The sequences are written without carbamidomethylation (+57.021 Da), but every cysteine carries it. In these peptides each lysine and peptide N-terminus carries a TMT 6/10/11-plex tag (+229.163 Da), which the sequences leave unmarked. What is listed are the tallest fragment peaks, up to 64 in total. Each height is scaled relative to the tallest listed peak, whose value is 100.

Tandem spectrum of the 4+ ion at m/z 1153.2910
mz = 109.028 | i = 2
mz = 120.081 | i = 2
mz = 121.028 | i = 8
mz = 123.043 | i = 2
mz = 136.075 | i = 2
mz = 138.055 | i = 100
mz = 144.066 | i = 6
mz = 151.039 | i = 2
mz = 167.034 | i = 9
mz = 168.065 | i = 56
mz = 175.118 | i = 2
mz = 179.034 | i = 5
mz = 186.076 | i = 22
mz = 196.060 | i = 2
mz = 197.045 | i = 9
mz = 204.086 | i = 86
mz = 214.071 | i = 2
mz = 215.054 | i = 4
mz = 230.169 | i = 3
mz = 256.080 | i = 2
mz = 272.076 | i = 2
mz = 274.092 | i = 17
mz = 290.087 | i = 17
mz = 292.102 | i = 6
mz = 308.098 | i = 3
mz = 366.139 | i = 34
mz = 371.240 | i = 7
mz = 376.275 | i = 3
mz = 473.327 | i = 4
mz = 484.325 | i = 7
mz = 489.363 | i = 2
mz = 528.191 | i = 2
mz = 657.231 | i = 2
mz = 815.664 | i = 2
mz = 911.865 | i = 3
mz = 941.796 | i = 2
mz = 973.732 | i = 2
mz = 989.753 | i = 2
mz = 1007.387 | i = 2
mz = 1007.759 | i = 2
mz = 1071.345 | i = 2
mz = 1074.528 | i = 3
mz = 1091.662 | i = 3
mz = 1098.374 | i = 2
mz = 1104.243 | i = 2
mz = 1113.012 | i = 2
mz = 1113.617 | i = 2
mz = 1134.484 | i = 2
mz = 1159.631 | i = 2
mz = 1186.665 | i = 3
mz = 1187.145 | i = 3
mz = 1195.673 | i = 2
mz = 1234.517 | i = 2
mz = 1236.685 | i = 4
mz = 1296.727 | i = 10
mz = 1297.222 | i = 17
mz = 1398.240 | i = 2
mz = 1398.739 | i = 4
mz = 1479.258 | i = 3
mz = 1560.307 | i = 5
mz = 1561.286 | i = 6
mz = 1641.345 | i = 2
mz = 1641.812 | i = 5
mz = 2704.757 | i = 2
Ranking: none found

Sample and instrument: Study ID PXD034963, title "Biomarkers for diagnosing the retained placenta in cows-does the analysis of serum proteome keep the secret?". The sample was taken from Bos taurus. Experimental condition: material: serum; time: 12-24 h after calving; mixed groups: retained placenta and physiologic puerperium samples plus pooled internal standard. The protein sample was treated with trypsin for digestion. Recorded on Q Exactive.